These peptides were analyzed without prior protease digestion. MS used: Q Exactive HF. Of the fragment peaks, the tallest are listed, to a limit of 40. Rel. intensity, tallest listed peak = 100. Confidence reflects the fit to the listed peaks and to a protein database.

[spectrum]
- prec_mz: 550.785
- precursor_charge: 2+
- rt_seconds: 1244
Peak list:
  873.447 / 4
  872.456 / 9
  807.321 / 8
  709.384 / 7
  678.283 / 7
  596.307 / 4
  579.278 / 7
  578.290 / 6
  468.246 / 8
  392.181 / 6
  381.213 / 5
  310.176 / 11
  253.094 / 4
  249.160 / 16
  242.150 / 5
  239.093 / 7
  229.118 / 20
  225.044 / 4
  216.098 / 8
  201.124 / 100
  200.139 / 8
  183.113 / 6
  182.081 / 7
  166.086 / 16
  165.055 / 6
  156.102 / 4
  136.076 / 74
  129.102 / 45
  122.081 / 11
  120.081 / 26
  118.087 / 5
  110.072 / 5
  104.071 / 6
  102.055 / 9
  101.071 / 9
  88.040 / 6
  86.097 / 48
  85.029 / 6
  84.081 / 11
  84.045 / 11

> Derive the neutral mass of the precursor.
Computed: 1099.555 Da. Method: (m/z − 1.00728) × 2.

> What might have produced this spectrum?
DIYIQSAKY
ID confidence: confident

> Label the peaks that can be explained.
imm Q-NH3 (84.05), imm K-NH3 (84.08), imm L/I (86.10), a1 (88.04), imm Q (101.07), imm Y (136.08), y1 (182.08), int. AK (200.14), a2 (201.12), int. QS (216.10), b2 (229.12), int. IQ (242.15), y2 (310.18), y3 (381.21), b3 (392.18), y4 (468.25), y5-H2O (578.29), y5-NH3 (579.28), y5 (596.31), y6 (709.38), y7 (872.46)

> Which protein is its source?
Tetratricopeptide repeat protein 21B (TTC21B, Q7Z4L5), residues 1205 to 1213.